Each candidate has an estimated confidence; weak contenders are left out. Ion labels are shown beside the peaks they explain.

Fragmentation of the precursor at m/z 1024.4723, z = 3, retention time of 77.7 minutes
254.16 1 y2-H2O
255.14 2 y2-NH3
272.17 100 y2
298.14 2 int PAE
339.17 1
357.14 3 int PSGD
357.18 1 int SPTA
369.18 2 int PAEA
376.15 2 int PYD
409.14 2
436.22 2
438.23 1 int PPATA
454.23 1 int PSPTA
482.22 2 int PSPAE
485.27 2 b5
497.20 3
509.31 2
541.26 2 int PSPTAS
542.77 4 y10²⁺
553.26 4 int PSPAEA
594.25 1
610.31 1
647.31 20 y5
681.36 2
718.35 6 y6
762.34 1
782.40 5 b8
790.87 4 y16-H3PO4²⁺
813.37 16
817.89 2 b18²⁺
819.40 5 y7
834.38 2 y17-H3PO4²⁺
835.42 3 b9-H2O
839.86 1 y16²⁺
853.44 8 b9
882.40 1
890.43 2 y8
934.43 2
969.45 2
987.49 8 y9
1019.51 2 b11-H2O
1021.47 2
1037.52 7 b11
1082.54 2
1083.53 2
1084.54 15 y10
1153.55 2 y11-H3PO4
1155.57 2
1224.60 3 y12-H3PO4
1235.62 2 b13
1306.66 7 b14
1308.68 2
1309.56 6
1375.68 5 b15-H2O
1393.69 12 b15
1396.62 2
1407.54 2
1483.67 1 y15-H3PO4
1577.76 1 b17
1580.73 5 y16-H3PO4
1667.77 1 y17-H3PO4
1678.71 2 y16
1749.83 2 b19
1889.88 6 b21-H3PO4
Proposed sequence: ATKPSPAEAPSPTASPSGDAS(ph)PPATAPYDPR
Confidence: 0.99
Other possibilities: none
Modified residues: phosphorylation on S21; Precursor error: +1.0 ppm; Explained intensity: 83%; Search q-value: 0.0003

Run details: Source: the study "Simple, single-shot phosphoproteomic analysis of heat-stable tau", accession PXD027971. The study covers Macaca mulatta and Rattus norvegicus. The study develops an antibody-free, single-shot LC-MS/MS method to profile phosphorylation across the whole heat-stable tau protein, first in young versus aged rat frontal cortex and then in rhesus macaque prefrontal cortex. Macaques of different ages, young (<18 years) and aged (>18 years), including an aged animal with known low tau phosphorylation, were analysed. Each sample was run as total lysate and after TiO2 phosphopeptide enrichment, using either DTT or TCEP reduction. Sample conditions: material: dorsolateral prefrontal cortex; time: 19.5 years of age; age group: aged, low tau phosphorylation; extract: heat-stable fraction, TiO2 phosphopeptide enrichment. Digestion protease: trypsin. Instrument | Q Exactive.